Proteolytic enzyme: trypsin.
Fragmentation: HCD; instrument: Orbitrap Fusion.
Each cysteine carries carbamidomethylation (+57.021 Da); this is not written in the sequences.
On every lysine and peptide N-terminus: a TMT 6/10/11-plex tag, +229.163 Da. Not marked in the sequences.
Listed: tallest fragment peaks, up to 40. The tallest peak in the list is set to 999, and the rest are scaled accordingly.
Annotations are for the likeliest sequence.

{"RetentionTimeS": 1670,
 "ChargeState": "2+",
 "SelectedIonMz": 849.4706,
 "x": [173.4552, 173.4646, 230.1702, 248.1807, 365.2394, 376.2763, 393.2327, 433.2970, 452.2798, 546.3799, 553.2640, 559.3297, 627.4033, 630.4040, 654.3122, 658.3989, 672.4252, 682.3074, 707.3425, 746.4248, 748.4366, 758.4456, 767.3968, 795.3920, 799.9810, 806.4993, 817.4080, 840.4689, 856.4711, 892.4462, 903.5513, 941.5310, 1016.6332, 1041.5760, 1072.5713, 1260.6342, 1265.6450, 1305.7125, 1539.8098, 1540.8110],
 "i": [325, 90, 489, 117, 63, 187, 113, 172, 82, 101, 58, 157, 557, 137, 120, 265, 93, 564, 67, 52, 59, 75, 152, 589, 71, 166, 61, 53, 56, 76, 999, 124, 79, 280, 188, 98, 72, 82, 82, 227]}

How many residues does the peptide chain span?
A total of 10 residues.

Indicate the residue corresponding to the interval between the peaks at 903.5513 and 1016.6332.
The distance between the peaks is 113.0819, which fits the residue mass of leucine or isoleucine (L/I), 113.0841.

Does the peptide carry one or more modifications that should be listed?
No, nothing to report.

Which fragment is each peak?
230.17 is cleaved tag; 365.24 is a1; 376.28 is y1; 393.23 is b1; 433.30 is y2; 452.28 is y6^2+; 546.38 is y3; 553.26 is b2; 654.31 is a3; 682.31 is b3; 767.40 is a4; 795.39 is b4; 806.50 is y5; 840.47 is precursor-H2O^2+; 892.45 is b5; 903.55 is y6; 1016.63 is y7; 1265.65 is b8; 1305.71 is y9

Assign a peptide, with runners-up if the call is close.
YCELPPYLGK, high

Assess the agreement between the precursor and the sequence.
m/z (calc) = 849.4705; error = +0.1 ppm.

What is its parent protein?
Lysophospholipase D GDPD1 (GDPD1, Q8N9F7), residues 106 to 115.